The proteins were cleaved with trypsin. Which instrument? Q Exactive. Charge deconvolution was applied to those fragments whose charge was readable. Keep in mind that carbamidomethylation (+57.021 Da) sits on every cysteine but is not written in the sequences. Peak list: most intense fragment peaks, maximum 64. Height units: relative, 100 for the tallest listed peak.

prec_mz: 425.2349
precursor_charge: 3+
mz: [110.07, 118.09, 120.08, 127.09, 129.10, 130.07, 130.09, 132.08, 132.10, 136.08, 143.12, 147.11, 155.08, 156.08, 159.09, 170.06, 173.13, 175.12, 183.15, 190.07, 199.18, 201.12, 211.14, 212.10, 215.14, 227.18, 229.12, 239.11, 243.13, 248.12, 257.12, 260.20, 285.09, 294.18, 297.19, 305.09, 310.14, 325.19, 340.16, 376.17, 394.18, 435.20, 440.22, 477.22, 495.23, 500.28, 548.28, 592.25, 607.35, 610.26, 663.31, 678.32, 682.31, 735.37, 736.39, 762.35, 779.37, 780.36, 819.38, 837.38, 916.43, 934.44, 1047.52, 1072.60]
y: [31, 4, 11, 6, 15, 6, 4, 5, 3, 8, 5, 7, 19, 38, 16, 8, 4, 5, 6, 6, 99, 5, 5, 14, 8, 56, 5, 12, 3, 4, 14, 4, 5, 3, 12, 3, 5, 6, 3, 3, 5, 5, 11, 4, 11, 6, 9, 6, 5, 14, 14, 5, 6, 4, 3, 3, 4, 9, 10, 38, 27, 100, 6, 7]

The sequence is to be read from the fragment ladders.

The neutral mass is 1272.683 Da for the 3+ precursor at m/z 425.2349.

y ladder from the C-terminus, baseline water + proton = 19.018:
y1 156.08: +137.06 = H
y2 257.12: +101.04 = T
y3 394.18: +137.06 = H
y4 495.23: +101.05 = T
y5 610.26: +115.03 = D
y7 780.36: +170.10 = possibly A + V, or G + L/I
y8 837.38: +57.02 = G
y9 934.44: +97.06 = P
y10 1047.52: +113.08 = L/I
Difference between MH+ and the last y ion: 226.17 = maybe L/I + L/I

Combined: <gap 226.17>LPG<gap 170.10>DTHTH. These steps give only the mass of each gap. I and L are not distinguished.

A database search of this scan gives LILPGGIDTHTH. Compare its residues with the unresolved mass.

226.17 = LI (calculated 226.168)
170.10 = GI (calculated 170.106)
The peptide's calculated mass is 1272.683 Da.

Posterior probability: 0.99
Labelled peaks: 110.07 is imm H; 127.09 is PG-CO internal; 155.08 is PG internal; 156.08 is y(1); 183.15 is LP-CO internal; 199.18 is a(2); 201.12 is ID-CO internal; 211.14 is LP internal; 212.10 is PGG internal; 227.18 is b(2); 229.12 is ID internal; 239.11 is y(2)-H2O; 248.12 is y(4)²⁺; 257.12 is y(2); 325.19 is LPGG internal; 340.16 is THT internal; 376.17 is y(3)-H2O; 394.18 is y(3); 440.22 is PGGID internal; 477.22 is y(4)-H2O; 495.23 is y(4); 500.28 is b(10)-H2O²⁺; 592.25 is y(5)-H2O; 610.26 is y(5); 762.35 is y(7)-H2O; 780.36 is y(7); 819.38 is y(8)-H2O; 837.38 is y(8); 916.43 is y(9)-H2O; 934.44 is y(9); 1047.52 is y(10)